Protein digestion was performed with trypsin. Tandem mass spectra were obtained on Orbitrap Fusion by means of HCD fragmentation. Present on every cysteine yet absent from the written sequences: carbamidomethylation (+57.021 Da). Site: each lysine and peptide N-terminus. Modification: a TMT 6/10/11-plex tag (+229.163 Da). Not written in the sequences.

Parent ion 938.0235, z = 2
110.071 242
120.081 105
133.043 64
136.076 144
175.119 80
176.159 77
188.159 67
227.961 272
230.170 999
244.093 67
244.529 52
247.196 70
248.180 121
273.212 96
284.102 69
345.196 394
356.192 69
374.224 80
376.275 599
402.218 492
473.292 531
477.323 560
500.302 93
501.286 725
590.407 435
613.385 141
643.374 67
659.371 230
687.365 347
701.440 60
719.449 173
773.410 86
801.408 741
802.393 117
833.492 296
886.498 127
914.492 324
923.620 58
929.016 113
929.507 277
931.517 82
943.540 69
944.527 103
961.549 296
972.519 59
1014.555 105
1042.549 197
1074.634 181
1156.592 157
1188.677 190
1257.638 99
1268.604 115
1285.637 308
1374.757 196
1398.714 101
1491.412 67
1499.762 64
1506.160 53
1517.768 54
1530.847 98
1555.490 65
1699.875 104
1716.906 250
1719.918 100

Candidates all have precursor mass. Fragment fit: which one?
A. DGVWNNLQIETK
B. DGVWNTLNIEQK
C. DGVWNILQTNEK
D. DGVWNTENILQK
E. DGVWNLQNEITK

The answer is E, DGVWNLQNEITK.

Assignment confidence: secure, 99%
Ions assigned: 230.17 whole tag, 244.09 NE internal, 345.20 b1+, 356.19 NLQ internal, 374.22 a2+, 376.28 y1+, 402.22 b2+, 473.29 a3+, 477.32 y2+, 501.29 b3+, 590.41 y3+, 659.37 a4+, 687.37 b4+, 701.44 y4-H2O+, 719.45 y4+, 773.41 a5+, 801.41 b5+, 833.49 y5+, 886.50 a6+, 914.49 b6+, 929.02 p-H2O++, 929.51 p-NH3++, 943.54 y6-H2O+, 944.53 y6-NH3+, 961.55 y6+, 1014.56 a7+, 1042.55 b7+, 1074.63 y7+, 1156.59 b8+, 1188.68 y8+, 1257.64 a9+, 1268.60 b9-NH3+, 1285.64 b9+, 1374.76 y9+, 1398.71 b10+, 1499.76 b11+, 1530.85 y11+